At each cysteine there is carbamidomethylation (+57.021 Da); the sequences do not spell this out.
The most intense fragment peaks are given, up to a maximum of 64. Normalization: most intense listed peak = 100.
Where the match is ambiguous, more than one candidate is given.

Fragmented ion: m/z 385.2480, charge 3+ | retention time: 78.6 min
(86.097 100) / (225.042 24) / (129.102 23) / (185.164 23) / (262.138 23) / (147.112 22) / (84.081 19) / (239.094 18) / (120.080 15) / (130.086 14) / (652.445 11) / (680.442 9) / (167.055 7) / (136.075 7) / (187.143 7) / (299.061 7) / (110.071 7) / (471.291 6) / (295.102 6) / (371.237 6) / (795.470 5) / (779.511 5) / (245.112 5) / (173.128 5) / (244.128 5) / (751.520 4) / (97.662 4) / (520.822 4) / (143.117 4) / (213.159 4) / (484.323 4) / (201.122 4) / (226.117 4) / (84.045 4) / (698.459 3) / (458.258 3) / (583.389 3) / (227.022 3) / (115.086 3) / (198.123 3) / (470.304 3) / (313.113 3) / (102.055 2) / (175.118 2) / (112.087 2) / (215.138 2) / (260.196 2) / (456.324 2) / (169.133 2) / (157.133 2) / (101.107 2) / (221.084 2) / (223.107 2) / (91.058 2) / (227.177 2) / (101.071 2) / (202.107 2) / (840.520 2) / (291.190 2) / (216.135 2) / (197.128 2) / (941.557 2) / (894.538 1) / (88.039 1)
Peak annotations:
m/z 84.081: imm K-NH3
m/z 86.097: imm L/I
m/z 88.039: imm D
m/z 101.107: imm K
m/z 112.087: imm R-NH3
m/z 129.102: y1-H2O
m/z 130.086: y1-NH3
m/z 147.112: y1
m/z 169.133: internal-PV-CO
m/z 173.128: internal-VT-CO
m/z 185.164: a2
m/z 187.143: internal-TL-CO
m/z 197.128: internal-PV
m/z 201.122: internal-VT
m/z 213.159: b2
m/z 215.138: internal-TL
m/z 244.128: y2-H2O
m/z 245.112: y2-NH3
m/z 262.138: y2
m/z 371.237: internal-TLR
m/z 458.258: y4
m/z 470.304: internal-VTLR
m/z 471.291: y8^2
m/z 484.323: internal-TLRI
m/z 520.822: y9^2
m/z 583.389: b5
m/z 840.520: y7
Best candidate: IVTLRIPVDK
Conf.: 65%
Also possible: IVTIRIPVDK (prob. 35%)
The sequence fits with Ile and with Leu.

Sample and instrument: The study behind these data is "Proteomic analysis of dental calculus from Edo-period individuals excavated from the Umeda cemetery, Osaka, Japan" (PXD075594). The sample: organism: Homo sapiens; material: dental calculus (archaeological). Cleaved with trypsin. Fragmentation was carried out by HCD, with Q Exactive Plus as the instrument.